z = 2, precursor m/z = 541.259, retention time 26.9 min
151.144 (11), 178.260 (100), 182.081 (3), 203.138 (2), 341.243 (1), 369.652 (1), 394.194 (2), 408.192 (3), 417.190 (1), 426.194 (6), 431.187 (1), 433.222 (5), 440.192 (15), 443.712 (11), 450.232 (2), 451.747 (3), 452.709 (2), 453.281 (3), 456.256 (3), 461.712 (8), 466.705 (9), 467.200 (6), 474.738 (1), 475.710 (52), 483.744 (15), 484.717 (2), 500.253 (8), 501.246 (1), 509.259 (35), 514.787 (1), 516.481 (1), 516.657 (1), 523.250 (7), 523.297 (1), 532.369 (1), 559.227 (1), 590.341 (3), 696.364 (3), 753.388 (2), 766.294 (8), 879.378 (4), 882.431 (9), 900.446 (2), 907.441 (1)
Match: DTM(+15.99)QHHLAL
How sure: 0.99
Lower-ranked matches: none close
Modifications: oxidation on M3
Chemical formula: C45H72N14O15S
Taxon: Homo sapiens
Residues whose order the peaks leave open: M3-Q4
Peak assignments: 203.138 is y2, 431.187 is b7-H2O(2+), 433.222 is y7(2+), 440.192 is b7(2+), 451.747 is y8-CH4SO(2+), 453.281 is y4, 466.705 is b8-H2O(2+), 467.200 is b8-NH3(2+), 474.738 is y8-H2O(2+), 475.710 is b8(2+), 483.744 is y8(2+), 509.259 is p-CH4SO(2+), 590.341 is y5, 766.294 is b6, 879.378 is b7

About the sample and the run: Source species: Homo sapiens. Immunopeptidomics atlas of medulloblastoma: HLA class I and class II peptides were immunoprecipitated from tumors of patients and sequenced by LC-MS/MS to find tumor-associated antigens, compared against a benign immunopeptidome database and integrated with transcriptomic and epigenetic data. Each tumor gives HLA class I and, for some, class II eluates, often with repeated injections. Digestion enzyme: none used. Acquired on Orbitrap Fusion Lumos with CID.